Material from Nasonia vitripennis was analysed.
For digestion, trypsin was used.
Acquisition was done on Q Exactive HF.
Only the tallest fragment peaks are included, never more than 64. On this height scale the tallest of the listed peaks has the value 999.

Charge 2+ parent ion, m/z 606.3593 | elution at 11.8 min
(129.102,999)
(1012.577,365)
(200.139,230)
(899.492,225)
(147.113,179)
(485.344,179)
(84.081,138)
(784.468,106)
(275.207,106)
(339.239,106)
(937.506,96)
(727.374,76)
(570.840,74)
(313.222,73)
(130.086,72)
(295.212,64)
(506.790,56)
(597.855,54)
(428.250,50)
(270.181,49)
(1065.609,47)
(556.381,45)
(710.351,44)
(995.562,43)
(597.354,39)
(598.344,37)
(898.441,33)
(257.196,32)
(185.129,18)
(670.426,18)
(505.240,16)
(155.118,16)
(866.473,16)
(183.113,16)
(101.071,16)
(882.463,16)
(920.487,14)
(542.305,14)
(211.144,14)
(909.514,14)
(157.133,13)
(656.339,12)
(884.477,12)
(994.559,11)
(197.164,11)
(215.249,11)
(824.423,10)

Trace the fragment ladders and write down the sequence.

Precursor (2+) at m/z 606.3593: neutral mass 1210.704 Da.

Reading the y ions from the C-terminus, with water plus a proton (19.018) as the start:
y1 147.113: +128.095 = K
y2 275.207: +128.094 = K
y4 485.344: +210.137 = a gap (could be L/I + P, in either order)
y5 556.381: +71.037 = A
y6 670.426: +114.045 = N
y7 784.468: +114.042 = N
y8 899.492: +115.024 = D
y9 1012.577: +113.085 = L/I
Mass difference, last y ion to MH+: 199.13 = a gap (could be A + K, in either order)

Beginning at a proton (1.007), read the b ions from the N-terminus:
b2 200.139: +199.132 = a gap (could be A + K, in either order)
b3 313.222: +113.083 = L/I
b4 428.250: +115.028 = D
b6 656.339: +228.089 = a gap (could be M + P, or N + N, in either order)
b7 727.374: +71.035 = A
b8 824.423: +97.049 = P
b9 937.506: +113.083 = L/I
b10 1065.609: +128.103 = K
Interval from the last b ion to the full peptide (MH+ less H2O): 128.09 = K

These steps get as far as [gap 199.132]LDNNAPLKK, leaving the gaps open. L = Leu or Ile.

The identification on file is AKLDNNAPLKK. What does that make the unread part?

AK accounts for the 199.132 gap (calc. 199.132).
Total: 1210.703 Da calculated, 1210.704 Da from the precursor.

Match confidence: high
Peak identities: 147.113 [y1], 275.207 [y2], 485.344 [y4], 556.381 [y5], 670.426 [y6], 784.468 [y7], 899.492 [y8], 1012.577 [y9], 506.790 [y9++], 570.840 [y10++], 200.139 [b2], 313.222 [b3], 428.250 [b4], 656.339 [b6], 727.374 [b7], 824.423 [b8], 937.506 [b9], 1065.609 [b10], 129.102 [y1-H2O], 130.086 [y1-NH3], 257.196 [y2-H2O], 270.181 [y5-NH3++], 882.463 [y8-NH3], 994.559 [y9-H2O], 183.113 [b2-NH3], 295.212 [b3-H2O], 710.351 [b7-NH3], 920.487 [b9-NH3], 909.514 [a9], 597.354 [parent-H2O++], 211.144 [int(PL)], 339.239 [int(PLK)], 84.081 [imm(K-NH3)], 597.855 [parent-H2O++ isotope]